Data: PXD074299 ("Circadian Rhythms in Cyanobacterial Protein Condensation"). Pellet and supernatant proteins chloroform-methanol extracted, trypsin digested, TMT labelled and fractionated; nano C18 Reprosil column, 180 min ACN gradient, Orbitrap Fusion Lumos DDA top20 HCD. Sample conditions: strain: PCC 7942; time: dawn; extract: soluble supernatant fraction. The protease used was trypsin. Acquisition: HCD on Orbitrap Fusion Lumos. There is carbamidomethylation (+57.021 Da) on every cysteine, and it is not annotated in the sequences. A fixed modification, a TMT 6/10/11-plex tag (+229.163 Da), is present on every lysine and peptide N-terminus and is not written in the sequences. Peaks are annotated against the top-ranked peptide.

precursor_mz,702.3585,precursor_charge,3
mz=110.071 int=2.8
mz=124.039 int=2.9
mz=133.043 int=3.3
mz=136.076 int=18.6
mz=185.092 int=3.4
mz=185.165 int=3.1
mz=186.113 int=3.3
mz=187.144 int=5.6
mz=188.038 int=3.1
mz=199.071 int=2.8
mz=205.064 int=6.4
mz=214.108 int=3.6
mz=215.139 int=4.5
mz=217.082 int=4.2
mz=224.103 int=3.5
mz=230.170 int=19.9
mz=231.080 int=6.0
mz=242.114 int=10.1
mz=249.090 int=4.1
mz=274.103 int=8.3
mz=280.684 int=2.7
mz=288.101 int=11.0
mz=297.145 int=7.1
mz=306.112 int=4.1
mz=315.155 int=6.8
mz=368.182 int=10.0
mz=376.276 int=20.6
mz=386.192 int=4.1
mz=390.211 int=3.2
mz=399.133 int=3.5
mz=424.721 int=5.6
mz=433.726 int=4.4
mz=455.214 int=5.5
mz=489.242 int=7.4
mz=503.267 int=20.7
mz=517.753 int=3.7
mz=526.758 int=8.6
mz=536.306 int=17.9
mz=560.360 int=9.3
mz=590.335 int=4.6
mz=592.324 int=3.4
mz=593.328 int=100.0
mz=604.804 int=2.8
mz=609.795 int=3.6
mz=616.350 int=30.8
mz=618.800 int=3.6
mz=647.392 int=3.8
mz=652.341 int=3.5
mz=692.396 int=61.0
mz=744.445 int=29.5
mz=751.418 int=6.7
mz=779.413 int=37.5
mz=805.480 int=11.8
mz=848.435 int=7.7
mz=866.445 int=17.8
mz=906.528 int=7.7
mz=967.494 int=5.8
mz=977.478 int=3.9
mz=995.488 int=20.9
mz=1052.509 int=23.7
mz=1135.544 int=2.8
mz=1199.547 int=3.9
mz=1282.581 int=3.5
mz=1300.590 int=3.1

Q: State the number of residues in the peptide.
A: The peptide has 15 residues.

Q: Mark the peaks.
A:
  376.276 y1
  536.306 y2
  593.328 y3
  692.396 y4
  805.480 y5
  906.528 y6
  503.267 b3
  616.350 b4
  779.413 b5
  866.445 b6
  995.488 b7
  1052.509 b8
  1199.547 b9
  1300.590 b10
  848.435 b6-H2O
  977.478 b7-H2O
  1135.544 b9-CH4SO
  1282.581 b10-H2O
  751.418 a5
  967.494 a7
  187.144 int(TL-CO)
  199.071 int(SE-H2O)
  205.064 int(GM(ox))
  215.139 int(TL)
  217.082 int(SE)
  231.080 int(M(ox)T-H2O)
  249.090 int(M(ox)T)
  274.103 int(SEG)
  288.101 int(GM(ox)T-H2O)
  306.112 int(GM(ox)T)
  133.043 immonium C(cam)
  136.076 immonium Y
  230.170 whole tag

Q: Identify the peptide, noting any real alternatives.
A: TGDLYSEGM(ox)TLVGCK
Probability correct: 99%